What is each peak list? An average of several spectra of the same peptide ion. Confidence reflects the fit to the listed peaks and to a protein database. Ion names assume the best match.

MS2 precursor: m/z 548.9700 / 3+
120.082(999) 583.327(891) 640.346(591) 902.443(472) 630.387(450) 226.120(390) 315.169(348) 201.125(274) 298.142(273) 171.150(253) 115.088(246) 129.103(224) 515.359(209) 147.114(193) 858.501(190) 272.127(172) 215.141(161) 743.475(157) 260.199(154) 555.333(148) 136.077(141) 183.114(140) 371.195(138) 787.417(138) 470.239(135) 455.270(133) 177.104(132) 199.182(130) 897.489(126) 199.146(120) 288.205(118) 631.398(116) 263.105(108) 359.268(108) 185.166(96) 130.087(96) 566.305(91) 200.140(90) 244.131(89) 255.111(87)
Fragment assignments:
ion	m/z
immonium F	120.082
y1-H2O	129.103
y1-NH3	130.087
y1	147.114
int VV-CO	171.150
int VV	199.146
int TL	215.141
b2-NH3	255.111
y2	260.199
int FD	263.105
int DGV	272.127
y3	359.268
int DGVV	371.195
b4	470.239
y5	515.359
a5	555.333
b5	583.327
y6	630.387
y6 isotope	631.398
b6	640.346
y7	743.475
b7	787.417
y8	858.501
b8	902.443
Peptide call: DRPTLGFDIDGVVIK
Confidence: near certain
Alternative assignments: none
PTMs: none
Formula: C74H121N19O23
Calculated monoisotopic mass: 1643.8883 Da
Intensity explained: 69%
From protein: DNA ligase (ligA, P15042)
Residues: 276-290
Organism: Escherichia coli

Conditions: Organism: Escherichia coli. How were the ions fragmented? By HCD.